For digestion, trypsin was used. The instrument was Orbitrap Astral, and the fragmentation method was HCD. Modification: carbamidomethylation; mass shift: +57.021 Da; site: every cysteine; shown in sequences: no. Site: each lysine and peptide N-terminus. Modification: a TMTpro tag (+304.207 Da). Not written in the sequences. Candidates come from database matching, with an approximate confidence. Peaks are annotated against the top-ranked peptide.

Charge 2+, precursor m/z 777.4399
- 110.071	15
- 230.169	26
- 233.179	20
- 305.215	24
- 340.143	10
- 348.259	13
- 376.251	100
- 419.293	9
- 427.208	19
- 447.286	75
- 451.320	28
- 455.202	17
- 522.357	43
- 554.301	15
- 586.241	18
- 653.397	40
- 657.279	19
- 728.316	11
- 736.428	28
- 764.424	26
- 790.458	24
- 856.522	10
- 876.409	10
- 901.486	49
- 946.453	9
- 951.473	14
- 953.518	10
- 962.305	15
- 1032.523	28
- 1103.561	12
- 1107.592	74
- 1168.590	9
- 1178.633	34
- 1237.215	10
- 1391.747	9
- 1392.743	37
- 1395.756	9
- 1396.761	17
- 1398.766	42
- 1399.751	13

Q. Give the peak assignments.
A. y1 (451.320) | y2 (522.357) | y3 (653.397) | y4 (790.458) | y5 (953.518) | y7 (1107.592) | y7 2+ (554.301) | y8 (1178.633) | b1 (376.251) | b2 (447.286) | b5 (764.424) | b6 (901.486) | b7 (1032.523) | b8 (1103.561) | a1 (348.259) | a2 (419.293) | a5 (736.428) | int HMA (340.143) | int PGYH (455.202) | int PGYHM (586.241) | int PGYHMA (657.279) | immonium H (110.071) | tag ion (305.215)

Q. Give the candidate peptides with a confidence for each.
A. AAPGYHMAK
Reliability: 0.99

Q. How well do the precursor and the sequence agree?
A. That is an error of -1.8 ppm, since the calculated m/z is 777.4413.

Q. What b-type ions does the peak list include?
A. b1, b2, b5, b6, b7 and b8.